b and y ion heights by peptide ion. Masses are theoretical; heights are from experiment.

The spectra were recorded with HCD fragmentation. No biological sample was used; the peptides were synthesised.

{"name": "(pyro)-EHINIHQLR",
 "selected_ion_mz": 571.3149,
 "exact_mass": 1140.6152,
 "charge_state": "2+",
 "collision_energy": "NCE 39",
 "data": [[175.119, 12, "y(1)"], [249.098, 100, "b(2)"], [277.164, 2, "y(4)²⁺"], [288.203, 6, "y(2)"], [362.182, 14, "b(3)"], [416.262, 10, "y(3)"], [476.225, 17, "b(4)"], [553.320, 26, "y(4)"], [589.309, 4, "b(5)"], [666.405, 10, "y(5)"], [780.448, 21, "y(6)"], [893.532, 7, "y(7)"]]}

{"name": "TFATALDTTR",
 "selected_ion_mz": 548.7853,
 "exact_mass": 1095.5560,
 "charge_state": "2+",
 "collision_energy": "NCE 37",
 "data": [[175.119, 16, "y(1)"], [249.123, 48, "b(2)"], [276.167, 4, "y(2)"], [320.160, 10, "b(3)"], [377.214, 37, "y(3)"], [492.245, 19, "b(5)"], [605.329, 28, "b(6)"], [676.362, 34, "y(6)"], [777.410, 47, "y(7)"], [848.447, 100, "y(8)"], [995.516, 3, "y(9)"]]}

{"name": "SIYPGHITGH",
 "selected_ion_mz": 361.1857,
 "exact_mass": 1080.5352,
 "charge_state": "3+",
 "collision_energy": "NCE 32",
 "data": [[156.077, 80, "y(1)"], [201.123, 13, "b(2)"], [213.098, 24, "y(2)"], [282.648, 49, "y(5)²⁺"], [311.159, 26, "y(6)²⁺"], [314.146, 45, "y(3)"], [359.685, 100, "y(7)²⁺"], [427.230, 34, "y(4)"], [441.217, 7, "y(8)²⁺"], [564.289, 19, "y(5)"], [621.310, 32, "y(6)"], [718.363, 20, "y(7)"]]}

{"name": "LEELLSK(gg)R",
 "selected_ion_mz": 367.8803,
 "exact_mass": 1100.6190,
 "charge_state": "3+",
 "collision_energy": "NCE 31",
 "data": [[175.119, 28, "y(1)"], [243.134, 58, "b(2)"], [252.648, 1, "y(3)²⁺"], [309.190, 3, "y(4)²⁺"], [372.177, 42, "b(3)"], [417.257, 17, "y(2)"], [485.261, 6, "b(4)"], [504.289, 100, "y(3)"], [617.373, 65, "y(4)"], [730.457, 23, "y(5)"], [859.500, 2, "y(6)"]]}

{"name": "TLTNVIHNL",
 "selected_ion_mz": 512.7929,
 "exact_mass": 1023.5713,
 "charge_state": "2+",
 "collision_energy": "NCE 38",
 "data": [[132.102, 4, "y(1)"], [215.139, 46, "b(2)"], [246.145, 17, "y(2)"], [298.182, 4, "y(5)²⁺"], [383.204, 100, "y(3)"], [430.230, 2, "b(4)"], [447.246, 2, "b(8)²⁺"], [496.288, 19, "y(4)"], [529.298, 2, "b(5)"], [595.356, 6, "y(5)"], [709.399, 8, "y(6)"], [810.447, 16, "y(7)"]]}

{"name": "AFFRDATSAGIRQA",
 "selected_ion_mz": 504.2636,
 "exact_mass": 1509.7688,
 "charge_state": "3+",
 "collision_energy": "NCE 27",
 "data": [[219.113, 9, "b(2)"], [244.153, 2, "y(4)²⁺"], [272.664, 4, "y(5)²⁺"], [308.182, 10, "y(6)²⁺"], [351.698, 3, "y(7)²⁺"], [354.677, 3, "b(6)²⁺"], [374.215, 15, "y(3)"], [402.222, 2, "y(8)²⁺"], [405.201, 5, "b(7)²⁺"], [448.717, 2, "b(8)²⁺"], [487.299, 18, "y(4)"], [495.254, 2, "y(10)²⁺"], [544.320, 100, "y(5)"], [615.357, 37, "y(6)"], [637.309, 4, "b(5)"], [646.839, 58, "y(12)²⁺"], [647.339, 54, "b(12)²⁺"], [702.389, 32, "y(7)"], [708.346, 12, "b(6)"], [711.368, 9, "b(13)²⁺"], [720.373, 16, "y(13)²⁺"], [803.437, 3, "y(8)"], [809.394, 14, "b(7)"], [896.426, 14, "b(8)"], [967.463, 2, "b(9)"], [1024.485, 4, "b(10)"]]}